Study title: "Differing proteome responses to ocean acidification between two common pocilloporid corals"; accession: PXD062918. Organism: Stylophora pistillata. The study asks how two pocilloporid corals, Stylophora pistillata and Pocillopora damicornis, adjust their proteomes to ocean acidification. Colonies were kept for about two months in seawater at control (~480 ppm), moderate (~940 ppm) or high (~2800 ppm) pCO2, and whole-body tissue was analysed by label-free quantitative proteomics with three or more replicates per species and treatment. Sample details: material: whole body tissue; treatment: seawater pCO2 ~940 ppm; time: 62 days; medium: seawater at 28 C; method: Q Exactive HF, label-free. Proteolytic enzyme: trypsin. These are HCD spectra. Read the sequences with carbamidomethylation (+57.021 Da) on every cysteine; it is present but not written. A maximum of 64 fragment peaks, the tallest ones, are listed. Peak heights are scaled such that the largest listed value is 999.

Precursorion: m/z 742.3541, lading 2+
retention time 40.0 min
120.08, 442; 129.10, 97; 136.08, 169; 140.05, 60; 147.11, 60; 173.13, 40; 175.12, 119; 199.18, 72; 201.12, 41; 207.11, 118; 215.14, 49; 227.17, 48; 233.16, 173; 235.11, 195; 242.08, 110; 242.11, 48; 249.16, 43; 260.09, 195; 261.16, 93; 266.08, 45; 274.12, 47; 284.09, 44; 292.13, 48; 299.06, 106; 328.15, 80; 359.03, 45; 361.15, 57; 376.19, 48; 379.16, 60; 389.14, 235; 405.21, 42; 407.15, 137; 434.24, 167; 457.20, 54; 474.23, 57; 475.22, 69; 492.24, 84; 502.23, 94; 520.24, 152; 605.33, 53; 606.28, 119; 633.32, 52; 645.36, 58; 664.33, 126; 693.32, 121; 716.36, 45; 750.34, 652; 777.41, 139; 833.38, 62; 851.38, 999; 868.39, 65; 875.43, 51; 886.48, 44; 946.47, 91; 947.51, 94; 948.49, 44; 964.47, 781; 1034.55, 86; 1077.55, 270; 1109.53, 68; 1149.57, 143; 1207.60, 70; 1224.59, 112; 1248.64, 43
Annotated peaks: {"175.12": "y1+", "434.24": "y4+", "606.28": "y6+", "693.32": "y7+", "750.34": "y8+", "851.38": "y9+", "964.47": "y10+", "1077.55": "y11+", "260.09": "b3+", "407.15": "b4+", "520.24": "b5+", "633.32": "b6+", "833.38": "y9-H2O+", "1207.60": "y12-NH3+", "242.08": "b3-H2O+", "389.14": "b4-H2O+", "502.23": "b5-H2O+", "716.36": "b7-H2O+", "379.16": "a4+", "492.24": "a5+", "605.33": "a6+", "199.18": "internal-LI-CO", "207.11": "internal-SF-CO", "215.14": "internal-IT", "227.17": "internal-LI", "233.16": "internal-FL-CO", "235.11": "internal-SF", "261.16": "internal-FL", "274.12": "internal-GSF-H2O", "292.13": "internal-GSF", "405.21": "internal-GSFL", "120.08": "imm F"}
Sequences that fit:
* DGSFLITGSGDSTAR (99%)
Modified residues: none | Elemental formula: C61H98N18O25 | Intensity explained: 72% | Cleavages seen: 9 of 14 | Protein match: Angio-associated migratory cell protein (AAMP, A0A2B4SJ03) | Measured neutral mass: 1482.694 Da